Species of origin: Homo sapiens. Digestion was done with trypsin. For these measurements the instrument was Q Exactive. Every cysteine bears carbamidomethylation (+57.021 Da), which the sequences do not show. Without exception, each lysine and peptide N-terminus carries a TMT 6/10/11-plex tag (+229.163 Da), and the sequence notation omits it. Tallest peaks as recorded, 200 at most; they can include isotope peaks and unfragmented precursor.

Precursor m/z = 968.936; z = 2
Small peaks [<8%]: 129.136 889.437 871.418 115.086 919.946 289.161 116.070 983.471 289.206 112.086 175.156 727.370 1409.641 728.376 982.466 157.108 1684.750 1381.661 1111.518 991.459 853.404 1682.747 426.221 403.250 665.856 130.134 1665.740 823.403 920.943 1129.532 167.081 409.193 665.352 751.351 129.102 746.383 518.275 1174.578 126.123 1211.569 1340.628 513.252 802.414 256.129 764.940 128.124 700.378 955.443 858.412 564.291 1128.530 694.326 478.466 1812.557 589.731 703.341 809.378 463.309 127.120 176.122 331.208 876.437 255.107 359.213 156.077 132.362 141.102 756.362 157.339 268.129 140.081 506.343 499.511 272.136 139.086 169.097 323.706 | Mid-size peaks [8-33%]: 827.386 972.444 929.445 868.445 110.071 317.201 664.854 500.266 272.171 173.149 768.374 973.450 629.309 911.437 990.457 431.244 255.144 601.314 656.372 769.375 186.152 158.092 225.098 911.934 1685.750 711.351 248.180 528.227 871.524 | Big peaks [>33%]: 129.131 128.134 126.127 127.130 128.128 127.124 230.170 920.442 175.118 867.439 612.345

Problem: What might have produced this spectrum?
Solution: {"SNS[Phospho]EVEDVGPTSHNR": 0.99}

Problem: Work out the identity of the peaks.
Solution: 110.071 Imm-H | 112.086 Imm-R-NH3 | 126.123 reporter ion | 126.127 reporter ion | 127.120 reporter ion | 127.124 reporter ion | 127.130 reporter ion | 128.124 reporter ion | 128.128 reporter ion | 128.134 reporter ion | 129.131 reporter ion | 129.136 reporter ion | 130.134 reporter ion | 157.108 y1-H2O | 158.092 y1-NH3 | 175.118 y1 | 176.122 y1 M+1 | 230.170 whole tag | 256.129 int(GPT) | 272.136 y2-NH3 | 289.161 y2 | 289.206 a1 | 317.201 b1 | 403.250 a2 | 409.193 y3-NH3 | 426.221 y3 | 431.244 b2 | 500.266 b3-H3PO4 | 513.252 y4 | 629.309 b4-H3PO4 | 694.326 y6-NH3 | 711.351 y6 | 751.351 y7-NH3 | 768.374 y7 | 769.375 y7 M+1 | 867.439 y8 | 868.445 y8 M+1 | 919.946 p-H3PO4++ | 972.444 b7-H3PO4 | 973.450 b7-H3PO4 M+1 | 982.466 y9 | 983.471 y9 M+1 | 1111.518 y10 | 1128.530 b9-H3PO4 | 1129.532 b9-H3PO4 M+1

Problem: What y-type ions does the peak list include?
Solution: y1, y2, y3, y4, y6, y7, y8, y9 and y10.

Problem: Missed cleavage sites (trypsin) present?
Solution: The peptide contains none.

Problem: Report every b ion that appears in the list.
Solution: b1 and b2.

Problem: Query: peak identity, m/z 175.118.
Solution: mz=175.118; ion=y1; description=the last residue (R), charge 1+